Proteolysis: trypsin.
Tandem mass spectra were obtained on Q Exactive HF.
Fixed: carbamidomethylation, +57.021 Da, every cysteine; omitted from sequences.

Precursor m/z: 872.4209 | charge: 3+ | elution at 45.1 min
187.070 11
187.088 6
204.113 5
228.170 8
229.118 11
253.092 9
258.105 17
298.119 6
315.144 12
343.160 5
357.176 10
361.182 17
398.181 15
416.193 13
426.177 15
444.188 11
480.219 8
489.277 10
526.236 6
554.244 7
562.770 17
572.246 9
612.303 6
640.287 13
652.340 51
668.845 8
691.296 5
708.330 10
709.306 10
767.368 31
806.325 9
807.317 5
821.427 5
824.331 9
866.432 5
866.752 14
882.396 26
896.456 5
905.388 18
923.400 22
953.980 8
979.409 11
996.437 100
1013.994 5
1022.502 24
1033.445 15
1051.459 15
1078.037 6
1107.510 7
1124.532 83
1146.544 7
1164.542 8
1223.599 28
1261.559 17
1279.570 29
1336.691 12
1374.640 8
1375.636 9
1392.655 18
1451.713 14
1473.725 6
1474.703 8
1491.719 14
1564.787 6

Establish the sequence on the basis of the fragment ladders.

The precursor m/z of 872.4209 at charge 3+ translates to a neutral mass of 2614.241 Da.

y ladder as read from the C-terminus, with water plus a proton (19.018) as the base:
y(n) 361.182: +342.164 = a mass that would fit R + W
y(n) 489.277: +128.095 = K
y(n) 652.340: +163.063 = Y
y(n) 767.368: +115.028 = D
y(n) 882.396: +115.028 = D
y(n) 996.437: +114.041 = N
y(n) 1124.532: +128.095 = K
y(n) 1223.599: +99.067 = V
y(n) 1336.691: +113.092 = L/I
y(n) 1451.713: +115.022 = D
y(n) 1564.787: +113.074 = L/I
From the final y ion to the whole peptide (MH+): 1050.46 = an unresolved gap

b ions read from the N-terminal end; the starting point is a proton (1.007):
b(n) 187.070: +186.063 = a mass that would fit W, or A + D, or E + G
b(n) 258.105: +71.035 = A
b(n) 444.188: +186.083 = W
b(n) 572.246: +128.058 = Q
b(n) 709.306: +137.060 = H
b(n) 824.331: +115.025 = D
b(n) 923.400: +99.069 = V
b(n) 1051.459: +128.059 = Q
b(n) 1164.542: +113.083 = L/I
b(n) 1279.570: +115.028 = D
b(n) 1392.655: +113.085 = L/I
b(n) 1491.719: +99.064 = V

Result: [186.063]AWQHDVQLDLVKNDDYK[342.164], incomplete where a mass is shown. L = Leu or Ile.

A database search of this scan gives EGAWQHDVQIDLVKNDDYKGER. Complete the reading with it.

EG accounts for the 186.063 gap (calc. 186.064).
GER accounts for the 342.164 gap (calc. 342.165).
Peptide mass: 2614.241 Da (calculated).

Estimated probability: 99%
Marked peaks: 361.18 y3 | 489.28 y4 | 652.34 y5 | 767.37 y6 | 882.40 y7 | 996.44 y8 | 1124.53 y9 | 562.77 y9^2 | 1223.60 y10 | 612.30 y10^2 | 1336.69 y11 | 668.85 y11^2 | 1451.71 y12 | 1564.79 y13 | 896.46 y15^2 | 953.98 y16^2 | 1022.50 y17^2 | 187.07 b2 | 258.11 b3 | 444.19 b4 | 572.25 b5 | 709.31 b6 | 824.33 b7 | 923.40 b8 | 1051.46 b9 | 526.24 b9^2 | 1164.54 b10 | 1279.57 b11 | 640.29 b11^2 | 1392.66 b12 | 1491.72 b13 | 979.41 y8-17 | 1107.51 y9-17 | 1013.99 y17-17^2 | 426.18 b4-18 | 691.30 b6-18 | 806.33 b7-18 | 905.39 b8-18 | 1033.45 b9-18 | 1261.56 b11-18 | 1374.64 b12-18 | 1375.64 b12-17 | 1474.70 b13-17 | 416.19 a4 | 866.75 parent-17^3 | 228.17 internal-VK | 229.12 internal-ID | 253.09 internal-HD | 315.14 internal-WQ | 343.16 internal-DVQ | 357.18 internal-QID | 480.22 internal-QHDV